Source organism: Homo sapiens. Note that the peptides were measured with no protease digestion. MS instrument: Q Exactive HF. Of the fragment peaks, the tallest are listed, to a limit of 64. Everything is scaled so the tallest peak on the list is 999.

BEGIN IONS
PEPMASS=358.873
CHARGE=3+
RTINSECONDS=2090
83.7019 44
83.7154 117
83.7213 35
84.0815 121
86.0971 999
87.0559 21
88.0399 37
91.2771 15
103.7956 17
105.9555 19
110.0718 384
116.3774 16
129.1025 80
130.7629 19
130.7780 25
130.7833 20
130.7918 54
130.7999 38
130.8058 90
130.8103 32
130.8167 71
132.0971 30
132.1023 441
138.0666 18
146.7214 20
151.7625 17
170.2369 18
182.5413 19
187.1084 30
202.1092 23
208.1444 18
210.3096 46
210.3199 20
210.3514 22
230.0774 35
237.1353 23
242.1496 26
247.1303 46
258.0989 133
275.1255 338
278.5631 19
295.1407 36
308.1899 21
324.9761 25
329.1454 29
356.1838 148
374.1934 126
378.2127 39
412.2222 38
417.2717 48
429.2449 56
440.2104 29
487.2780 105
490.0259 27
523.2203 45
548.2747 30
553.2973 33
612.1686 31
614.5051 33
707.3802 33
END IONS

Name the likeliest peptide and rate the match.
1. HHVLKNDVL, 98%

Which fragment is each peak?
{"y1": 132.10, "b2": 275.13, "b2²⁺": 138.07, "b3": 374.19, "b4": 487.28, "b5²⁺": 308.19, "b3-H2O": 356.18, "a2": 247.13, "int ND": 230.08, "int HV": 237.14, "int NDV": 329.15, "imm. K-NH3": 84.08, "imm. L/I": 86.10, "imm. N": 87.06, "imm. D": 88.04, "imm. H": 110.07}